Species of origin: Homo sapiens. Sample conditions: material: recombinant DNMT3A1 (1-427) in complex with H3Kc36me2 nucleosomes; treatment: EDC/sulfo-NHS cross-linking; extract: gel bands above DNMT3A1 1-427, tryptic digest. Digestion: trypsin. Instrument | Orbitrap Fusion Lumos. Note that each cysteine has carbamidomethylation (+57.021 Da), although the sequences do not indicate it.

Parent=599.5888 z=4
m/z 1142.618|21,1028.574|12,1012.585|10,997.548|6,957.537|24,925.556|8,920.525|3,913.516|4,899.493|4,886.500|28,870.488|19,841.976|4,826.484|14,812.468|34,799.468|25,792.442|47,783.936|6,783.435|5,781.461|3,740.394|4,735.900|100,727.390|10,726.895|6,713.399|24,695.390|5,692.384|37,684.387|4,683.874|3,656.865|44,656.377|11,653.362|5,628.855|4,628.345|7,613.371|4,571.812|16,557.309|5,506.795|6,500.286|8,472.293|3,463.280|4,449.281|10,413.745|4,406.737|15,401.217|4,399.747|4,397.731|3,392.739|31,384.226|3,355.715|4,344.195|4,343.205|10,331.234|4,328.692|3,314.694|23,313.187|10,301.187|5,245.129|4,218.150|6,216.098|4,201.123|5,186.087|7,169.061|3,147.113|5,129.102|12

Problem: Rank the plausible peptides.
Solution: PSKPFVGVLSAGINAASPNKELAK, 99%

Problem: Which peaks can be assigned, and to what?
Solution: 129.102 y1-H2O | 147.113 y1 | 186.087 internal NA | 201.123 y2-NH3 | 216.098 internal SAG | 218.150 y2 | 245.129 internal PF | 313.187 b3 | 328.692 b6²⁺ | 331.234 y3 | 344.195 internal PFV | 397.731 b8-H2O²⁺ | 401.217 internal PFVG | 406.737 b8²⁺ | 463.280 b9²⁺ | 472.293 internal KPFV | 500.286 internal PFVGV | 506.795 b10²⁺ | 557.309 b5 | 571.812 y11²⁺ | 613.371 internal PFVGVL | 653.362 internal PNKELA | 656.377 b6 | 656.865 y13²⁺ | 683.874 y14-NH3²⁺ | 684.387 b14²⁺ | 692.384 y14²⁺ | 695.390 b7-H2O | 713.399 b7 | 726.895 y15-H2O²⁺ | 727.390 y15-NH3²⁺ | 735.900 y15²⁺ | 781.461 y7-H2O | 783.435 y16-H2O²⁺ | 783.936 y16-NH3²⁺ | 792.442 y16²⁺ | 799.468 y7 | 812.468 b8 | 841.976 y17²⁺ | 870.488 y18²⁺ | 886.500 y8 | 925.556 b9 | 957.537 y9 | 1012.585 b10 | 1028.574 y10 | 1142.618 y11

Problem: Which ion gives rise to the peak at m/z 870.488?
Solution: m/z 870.488: y18²⁺, the last 18 residues (GVLSAGINAASPNKELAK), charge 2+.

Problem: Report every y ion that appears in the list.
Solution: y1, y2, y3, y7, y8, y9, y10, y11, y13, y14, y15, y16, y17 and y18.